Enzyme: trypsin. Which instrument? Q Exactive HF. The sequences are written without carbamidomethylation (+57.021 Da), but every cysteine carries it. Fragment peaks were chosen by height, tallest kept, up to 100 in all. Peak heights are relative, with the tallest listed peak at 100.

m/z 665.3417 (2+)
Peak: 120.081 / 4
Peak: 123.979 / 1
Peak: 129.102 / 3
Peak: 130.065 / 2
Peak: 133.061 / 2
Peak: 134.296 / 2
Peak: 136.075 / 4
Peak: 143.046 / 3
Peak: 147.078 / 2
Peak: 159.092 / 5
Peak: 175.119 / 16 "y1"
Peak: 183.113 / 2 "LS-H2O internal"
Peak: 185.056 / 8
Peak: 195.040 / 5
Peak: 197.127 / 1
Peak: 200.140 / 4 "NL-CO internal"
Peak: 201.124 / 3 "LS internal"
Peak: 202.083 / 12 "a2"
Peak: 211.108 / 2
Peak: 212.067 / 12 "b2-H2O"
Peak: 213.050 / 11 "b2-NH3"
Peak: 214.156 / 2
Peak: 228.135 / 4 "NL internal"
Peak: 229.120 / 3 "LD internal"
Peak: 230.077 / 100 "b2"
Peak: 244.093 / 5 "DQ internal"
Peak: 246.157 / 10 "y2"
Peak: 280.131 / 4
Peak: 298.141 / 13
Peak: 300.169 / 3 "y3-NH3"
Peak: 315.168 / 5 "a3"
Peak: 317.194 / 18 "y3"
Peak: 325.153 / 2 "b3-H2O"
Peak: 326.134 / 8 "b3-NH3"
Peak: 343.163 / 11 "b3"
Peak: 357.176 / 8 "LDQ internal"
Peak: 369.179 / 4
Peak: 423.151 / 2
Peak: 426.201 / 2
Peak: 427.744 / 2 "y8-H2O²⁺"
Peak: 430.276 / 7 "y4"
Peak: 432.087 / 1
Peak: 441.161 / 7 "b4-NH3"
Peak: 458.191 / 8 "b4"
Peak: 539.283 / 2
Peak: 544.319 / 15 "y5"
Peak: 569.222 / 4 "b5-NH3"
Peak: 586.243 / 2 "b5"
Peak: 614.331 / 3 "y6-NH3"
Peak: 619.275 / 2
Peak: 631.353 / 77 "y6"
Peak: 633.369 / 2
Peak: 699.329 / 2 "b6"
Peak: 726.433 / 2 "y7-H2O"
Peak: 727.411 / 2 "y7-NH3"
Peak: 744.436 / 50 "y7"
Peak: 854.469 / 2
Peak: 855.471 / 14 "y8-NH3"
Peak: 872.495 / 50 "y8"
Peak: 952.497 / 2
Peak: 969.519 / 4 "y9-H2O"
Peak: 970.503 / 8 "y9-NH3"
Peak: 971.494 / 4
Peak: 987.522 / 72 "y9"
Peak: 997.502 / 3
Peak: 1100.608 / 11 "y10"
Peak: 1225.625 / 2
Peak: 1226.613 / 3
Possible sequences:
- DNLDQLSNIAAR (99%)
PTMs: none | Monoisotopic mass: 1328.6684 Da | Precursor mass error: +0.3 ppm | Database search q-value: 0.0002 | Measured neutral mass: 1328.669 Da